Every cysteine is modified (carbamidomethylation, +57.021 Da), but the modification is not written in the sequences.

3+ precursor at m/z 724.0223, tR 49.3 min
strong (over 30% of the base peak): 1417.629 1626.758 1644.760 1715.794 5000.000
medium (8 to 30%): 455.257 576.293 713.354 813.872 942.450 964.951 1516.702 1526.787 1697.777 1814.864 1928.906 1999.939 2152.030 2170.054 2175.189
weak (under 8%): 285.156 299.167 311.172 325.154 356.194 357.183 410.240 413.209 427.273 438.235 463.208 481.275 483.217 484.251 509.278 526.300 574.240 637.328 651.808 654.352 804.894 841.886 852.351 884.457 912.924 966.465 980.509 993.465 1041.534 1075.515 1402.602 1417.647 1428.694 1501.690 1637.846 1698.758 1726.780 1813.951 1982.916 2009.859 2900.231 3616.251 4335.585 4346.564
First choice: GIANVAQVDCTVQTHLCQR
How sure: 99%
PTMs: only the fixed ones
Formula: C88H148N30O30S2
Precursor mass error: +1.5 ppm
Precursor neutral mass: 2169.045 Da
Peak annotations:
463.21  y3 +CQR
576.29  y4 +L
713.35  y5 +H
357.18  y5^2
942.45  y7 +QT
1041.53  y8 +V
651.81  y10^2 +CT
1417.63  y11 +D
1516.70  y12 +V
1644.76  y13 +Q
1715.79  y14 +A
1814.86  y15 +V
1928.91  y16 +N
964.95  y16^2
1999.94  y17 +A
356.19  b4
455.26  b5 +V
526.30  b6 +A
654.35  b7 +Q
1626.76  y13-H2O
813.87  y13-H2O^2
1697.78  y14-H2O
1698.76  y14-NH3
1982.92  y17-NH3
438.24  b5-NH3
509.28  b6-NH3
637.33  b7-NH3
2170.05  prec
285.16  int ANV

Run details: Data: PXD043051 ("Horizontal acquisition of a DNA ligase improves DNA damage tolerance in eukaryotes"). In terms of species, the sample is from Adineta vaga. Conditions of this sample: material: whole animal soluble protein extract. Peptides were generated by digestion with trypsin. MS used: timsTOF Pro.